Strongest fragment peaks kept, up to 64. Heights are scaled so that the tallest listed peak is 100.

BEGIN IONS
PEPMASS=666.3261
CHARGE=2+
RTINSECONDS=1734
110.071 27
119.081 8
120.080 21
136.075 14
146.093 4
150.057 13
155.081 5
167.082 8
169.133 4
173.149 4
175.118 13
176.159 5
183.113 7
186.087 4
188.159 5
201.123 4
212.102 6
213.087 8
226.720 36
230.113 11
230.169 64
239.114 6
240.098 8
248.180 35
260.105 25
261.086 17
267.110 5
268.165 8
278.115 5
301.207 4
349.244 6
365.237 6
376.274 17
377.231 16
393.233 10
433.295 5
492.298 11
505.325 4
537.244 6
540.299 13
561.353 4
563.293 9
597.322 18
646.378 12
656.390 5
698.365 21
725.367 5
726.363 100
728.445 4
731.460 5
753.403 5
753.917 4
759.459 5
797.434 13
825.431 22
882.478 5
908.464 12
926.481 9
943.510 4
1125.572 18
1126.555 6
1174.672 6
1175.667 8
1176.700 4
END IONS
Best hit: [+229.1629]-FYGEVTQQM
Match probability: 99%
Next best: none
Modified residues: a TMT 6/10/11-plex tag on the N-terminus
Mass error: -4.0 ppm
Bond coverage: 8 of 8
Specificity: one end was not made by the enzyme
Assigned peaks: 150.057 y1 | 278.115 y2 | 377.231 b1 | 540.299 b2 | 597.322 b3 | 726.363 b4 | 825.431 b5 | 926.481 b6 | 260.105 y2-H2O | 261.086 y2-NH3 | 908.464 b6-H2O | 349.244 a1 | 698.365 a4 | 797.434 a5 | 120.080 F immonium | 136.075 Y immonium | 230.169 tag ion

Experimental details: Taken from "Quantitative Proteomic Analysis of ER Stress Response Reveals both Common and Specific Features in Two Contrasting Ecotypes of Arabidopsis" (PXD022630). Sample origin: Arabidopsis thaliana. The sample: material: whole seedlings. Proteins were subjected to digestion with trypsin. Fragmentation: HCD; instrument: Q Exactive.